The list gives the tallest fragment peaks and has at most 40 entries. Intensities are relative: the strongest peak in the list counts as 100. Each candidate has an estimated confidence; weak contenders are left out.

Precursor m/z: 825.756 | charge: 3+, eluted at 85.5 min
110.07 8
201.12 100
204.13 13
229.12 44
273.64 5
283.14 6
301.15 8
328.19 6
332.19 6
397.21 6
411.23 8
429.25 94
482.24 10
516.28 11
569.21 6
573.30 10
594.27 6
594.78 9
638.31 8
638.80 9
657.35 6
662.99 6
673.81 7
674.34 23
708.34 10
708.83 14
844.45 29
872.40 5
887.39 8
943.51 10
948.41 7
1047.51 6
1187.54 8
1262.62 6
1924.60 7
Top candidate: DIVSELHAHTGDASVVGITGSPGAGK
Confidence in the match: very high, 99%
Could also be: none close
Modified residues: none
Elemental formula: C105H171N31O38
Theoretical neutral mass: 2474.2401 Da
Species: Haloferax volcanii
Peak labels:
110.07	Imm-H
201.12	a(2)
204.13	y(2)
229.12	b(2)
328.19	b(3)
332.19	y(4)
397.21	b(4)-H2O
429.25	y(5)
516.28	y(6)
573.30	y(7)
638.31	b(12)^2
657.35	b(6)
673.81	b(13)^2
674.34	y(8)
708.34	b(14)-H2O^2
844.45	y(10)
943.51	y(11)

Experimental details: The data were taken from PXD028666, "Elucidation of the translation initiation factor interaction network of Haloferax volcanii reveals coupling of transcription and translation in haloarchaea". The biological source of the sample is Haloferax volcanii. The study maps the protein-protein interaction network of archaeal translation initiation factors and RNA polymerase subunits in Haloferax volcanii. N-terminally His6-tagged baits were overproduced in deletion or wild-type strains, affinity isolated under high salt, and co-isolated proteins identified by LC-MS/MS, with DHFR-overproducing and empty-vector strains as negative controls, in three biological replicates. The sample: material: cytoplasmic extract, nickel affinity eluate; extract: His6-tag co-affinity isolation, tryptic digest. Enzyme used for proteolysis: trypsin. Spectra were recorded on LTQ Orbitrap Velos using HCD fragmentation.